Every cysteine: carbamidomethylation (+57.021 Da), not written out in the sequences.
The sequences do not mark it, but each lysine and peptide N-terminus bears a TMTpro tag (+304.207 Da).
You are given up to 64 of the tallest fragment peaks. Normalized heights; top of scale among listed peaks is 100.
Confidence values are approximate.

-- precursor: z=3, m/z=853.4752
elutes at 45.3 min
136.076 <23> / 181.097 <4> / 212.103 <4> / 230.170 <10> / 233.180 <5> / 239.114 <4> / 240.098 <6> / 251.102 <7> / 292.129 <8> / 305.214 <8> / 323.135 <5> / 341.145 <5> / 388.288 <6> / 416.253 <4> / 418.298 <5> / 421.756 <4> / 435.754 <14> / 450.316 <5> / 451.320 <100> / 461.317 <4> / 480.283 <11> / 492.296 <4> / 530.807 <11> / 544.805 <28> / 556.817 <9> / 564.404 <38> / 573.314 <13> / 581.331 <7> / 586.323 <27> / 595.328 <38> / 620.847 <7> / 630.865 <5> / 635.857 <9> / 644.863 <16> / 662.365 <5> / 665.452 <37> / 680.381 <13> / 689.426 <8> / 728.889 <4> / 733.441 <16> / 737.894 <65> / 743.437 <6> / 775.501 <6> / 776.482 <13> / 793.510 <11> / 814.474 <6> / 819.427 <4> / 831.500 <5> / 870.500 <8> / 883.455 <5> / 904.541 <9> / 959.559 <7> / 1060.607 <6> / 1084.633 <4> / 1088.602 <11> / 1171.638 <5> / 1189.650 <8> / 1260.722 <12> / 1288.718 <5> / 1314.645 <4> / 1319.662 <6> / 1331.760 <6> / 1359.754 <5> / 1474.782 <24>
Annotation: 451.32: y1 +K, 564.40: y2 +I, 665.45: y3 +T, 793.51: y4 +Q, 1084.63: y6 +YQ, 635.86: y8²⁺ +AD, 461.32: b1 +R, 689.43: b3 +VE, 831.50: b5 +AA, 416.25: b5²⁺, 959.56: b6 +Q, 480.28: b6²⁺, 1088.60: b7 +E, 544.81: b7²⁺, 1189.65: b8 +T, 595.33: b8²⁺, 1288.72: b9 +V, 644.86: b9²⁺, 1359.75: b10 +A, 680.38: b10²⁺, 1474.78: b11 +D, 737.89: b11²⁺, 819.43: b12²⁺ +Y, 883.46: b13²⁺ +Q, 775.50: y4-H2O, 776.48: y4-NH3, 904.54: y5-NH3, 743.44: b4-NH3, 814.47: b5-NH3, 1171.64: b8-H2O, 586.32: b8-H2O²⁺, 728.89: b11-H2O²⁺, 1060.61: a7, 1260.72: a9, 1331.76: a10, 292.13: internal YQ, 136.08: Y immonium, 305.21: tag ion
Rank 1: RVEAAQETVADYQQTIK (prob. 99%)
Modified residues: only the fixed ones
Chemical formula: C99[13C]14H186N26[15N]4O36
Calculated mass: 2557.3997 Da
Share of listed intensity explained: 77%
Bond coverage: 14 of 16
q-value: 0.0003
Precursor neutral mass: 2557.404 Da
Order not shown by the fragments: V2-E3

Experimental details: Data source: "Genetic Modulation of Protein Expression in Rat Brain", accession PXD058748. organism=Rattus norvegicus. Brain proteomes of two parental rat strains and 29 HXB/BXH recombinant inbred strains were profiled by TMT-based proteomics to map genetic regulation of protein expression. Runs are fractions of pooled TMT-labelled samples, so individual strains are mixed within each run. Sample conditions: material: whole brain. Digest: trypsin. Instrument and fragmentation method: Orbitrap Fusion, HCD.